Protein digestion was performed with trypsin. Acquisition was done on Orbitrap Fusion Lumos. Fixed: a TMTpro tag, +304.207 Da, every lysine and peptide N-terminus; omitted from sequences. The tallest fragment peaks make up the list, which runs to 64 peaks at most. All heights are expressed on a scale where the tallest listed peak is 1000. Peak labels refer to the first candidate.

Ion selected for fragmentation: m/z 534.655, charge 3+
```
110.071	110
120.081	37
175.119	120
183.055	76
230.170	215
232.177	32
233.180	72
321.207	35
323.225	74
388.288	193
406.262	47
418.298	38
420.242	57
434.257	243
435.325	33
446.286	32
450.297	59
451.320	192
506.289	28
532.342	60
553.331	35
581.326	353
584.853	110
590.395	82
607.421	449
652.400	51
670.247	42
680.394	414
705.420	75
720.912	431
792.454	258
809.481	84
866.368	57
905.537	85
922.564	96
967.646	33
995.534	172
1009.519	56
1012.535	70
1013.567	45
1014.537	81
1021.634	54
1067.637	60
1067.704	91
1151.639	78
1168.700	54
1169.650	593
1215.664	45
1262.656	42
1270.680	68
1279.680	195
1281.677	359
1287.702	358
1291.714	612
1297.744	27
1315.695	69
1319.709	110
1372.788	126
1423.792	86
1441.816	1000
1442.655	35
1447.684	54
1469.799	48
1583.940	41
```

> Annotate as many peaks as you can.
451.320 (y1 +K); 607.421 (y2 +R); 809.481 (y4 +SD); 922.564 (y5 +I); 1021.634 (y6 +V); 1168.700 (y7 +F); 584.853 (y7++); 434.257 (b1 +E); 581.326 (b2 +F); 680.394 (b3 +V); 995.534 (b6 +ISD); 1151.639 (b7 +R); 590.395 (y2-NH3); 705.420 (y3-NH3); 792.454 (y4-NH3); 905.537 (y5-NH3); 406.262 (a1); 553.331 (a2); 652.400 (a3); 120.081 (immonium F)

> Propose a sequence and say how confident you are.
EFVISDRK [0.99]

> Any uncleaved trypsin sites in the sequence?
1, located after R7.

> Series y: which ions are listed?
y1, y2, y4, y5, y6 and y7.

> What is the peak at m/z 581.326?
What appears at m/z 581.326 is b2, namely the first 2 residues (EF), charge 1+.

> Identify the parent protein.
Coactosin-like protein (Cotl1, Q9CQI6), residues 111 to 118.